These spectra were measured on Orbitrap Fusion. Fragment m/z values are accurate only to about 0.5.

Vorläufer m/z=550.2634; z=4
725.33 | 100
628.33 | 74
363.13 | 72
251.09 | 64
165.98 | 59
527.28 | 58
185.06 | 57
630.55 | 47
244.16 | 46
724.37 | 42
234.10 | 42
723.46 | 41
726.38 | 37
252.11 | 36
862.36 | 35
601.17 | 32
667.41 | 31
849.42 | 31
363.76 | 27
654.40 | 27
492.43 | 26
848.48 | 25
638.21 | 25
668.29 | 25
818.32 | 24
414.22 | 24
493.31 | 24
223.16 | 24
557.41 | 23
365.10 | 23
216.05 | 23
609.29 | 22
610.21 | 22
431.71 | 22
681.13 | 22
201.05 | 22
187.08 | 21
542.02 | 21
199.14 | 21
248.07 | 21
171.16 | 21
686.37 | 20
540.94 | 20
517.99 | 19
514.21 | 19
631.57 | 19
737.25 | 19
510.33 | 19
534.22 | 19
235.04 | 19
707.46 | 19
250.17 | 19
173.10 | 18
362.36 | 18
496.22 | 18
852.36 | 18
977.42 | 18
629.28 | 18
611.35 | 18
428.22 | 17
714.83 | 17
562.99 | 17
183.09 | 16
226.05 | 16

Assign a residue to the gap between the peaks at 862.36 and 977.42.
For a gap of 115.06, the match is aspartate (D), with residue mass 115.03.

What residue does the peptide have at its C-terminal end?
R = arginine.

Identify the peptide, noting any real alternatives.
IHNEDNSQFK[Label:13C(6)15N(2)]DHPTLNDR[Label:13C(6)15N(4)]
ID confidence: very strong

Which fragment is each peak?
b3^2 = 183.09, y1 = 185.06, a2 = 223.16, b2 = 251.09, y6^2 = 363.13, b3 = 365.10, y3 = 414.22, y7^2 = 431.71, y4 = 527.28, b9-H2O^2 = 534.22, y9^2 = 557.41, b5 = 609.29, y5 = 628.33, y5 isotope = 629.28, y10^2 = 630.55, y6 = 725.33, y6 isotope = 726.38, b12^2 = 737.25, y7 = 862.36, y8 = 977.42

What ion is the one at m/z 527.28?
The ion y4 gives the peak at m/z 527.28; it corresponds to the last 4 residues (LNDR), charge 1+.